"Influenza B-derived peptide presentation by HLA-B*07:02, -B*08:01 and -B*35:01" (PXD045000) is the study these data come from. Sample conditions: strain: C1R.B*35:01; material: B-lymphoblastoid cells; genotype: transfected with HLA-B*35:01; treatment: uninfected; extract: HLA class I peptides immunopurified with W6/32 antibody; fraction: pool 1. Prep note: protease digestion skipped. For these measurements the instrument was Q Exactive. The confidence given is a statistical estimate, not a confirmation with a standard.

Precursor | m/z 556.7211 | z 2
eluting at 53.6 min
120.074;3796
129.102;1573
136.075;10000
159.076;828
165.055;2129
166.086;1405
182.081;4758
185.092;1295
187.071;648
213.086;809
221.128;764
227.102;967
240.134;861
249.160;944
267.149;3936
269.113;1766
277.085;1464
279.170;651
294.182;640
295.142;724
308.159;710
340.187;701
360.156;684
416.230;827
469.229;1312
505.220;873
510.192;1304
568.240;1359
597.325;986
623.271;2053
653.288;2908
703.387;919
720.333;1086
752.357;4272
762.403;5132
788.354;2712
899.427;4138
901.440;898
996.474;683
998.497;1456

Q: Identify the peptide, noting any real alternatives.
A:
  FFDSAM(ox)ESY (near certain)

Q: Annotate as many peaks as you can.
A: y1 (182.081); y2 (269.113); b2 (295.142); b5 (568.240); a2 (267.149); immonium Y (136.075)
Looks chimeric with: NPLDEQHIF/2 at m/z 556.78, with y1 (166.086); y2 (279.170); y3 (416.230); y6 (788.354); y7 (901.440); y8 (998.497)